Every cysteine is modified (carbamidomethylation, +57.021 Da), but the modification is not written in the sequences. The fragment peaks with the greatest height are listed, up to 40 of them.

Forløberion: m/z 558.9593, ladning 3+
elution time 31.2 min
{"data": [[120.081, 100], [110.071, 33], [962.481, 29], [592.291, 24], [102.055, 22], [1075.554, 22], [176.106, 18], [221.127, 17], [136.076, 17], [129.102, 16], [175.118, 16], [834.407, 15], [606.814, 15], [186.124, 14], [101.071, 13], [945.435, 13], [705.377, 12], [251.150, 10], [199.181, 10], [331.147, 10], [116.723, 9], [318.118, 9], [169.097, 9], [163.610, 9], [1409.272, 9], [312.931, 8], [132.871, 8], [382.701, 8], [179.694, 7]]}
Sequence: FTTIHIQELSCVAR
Reliability: 99%
Precursor error: +0.1 ppm; Share of listed intensity explained: 70%; Bonds covered: 7 of 13; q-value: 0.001; Precursor neutral mass: 1673.856 Da; Order not fixed by the main ion series: F1-I4, S10-A13
Ion assignments: 101.071 immonium Q, 102.055 immonium E, 110.071 immonium H, 120.081 immonium F, 175.118 y1, 221.127 a2, 251.150 internal IH, 331.147 internal CVA, 592.291 y5, 606.814 y10²⁺, 705.377 y6, 834.407 y7, 945.435 y8-NH3, 962.481 y8, 1075.554 y9

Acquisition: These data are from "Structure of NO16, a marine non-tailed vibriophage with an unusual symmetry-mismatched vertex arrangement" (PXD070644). Species listed for the study: Vibrio anguillarum and Elsinorevirus NO16. Experimental condition: material: SDS-PAGE gel band (60 kDa) of purified phage preparation; extract: in-gel trypsin digestion. Protease for the digest: trypsin. Instrument: Orbitrap Exploris 240 (fragmentation by HCD).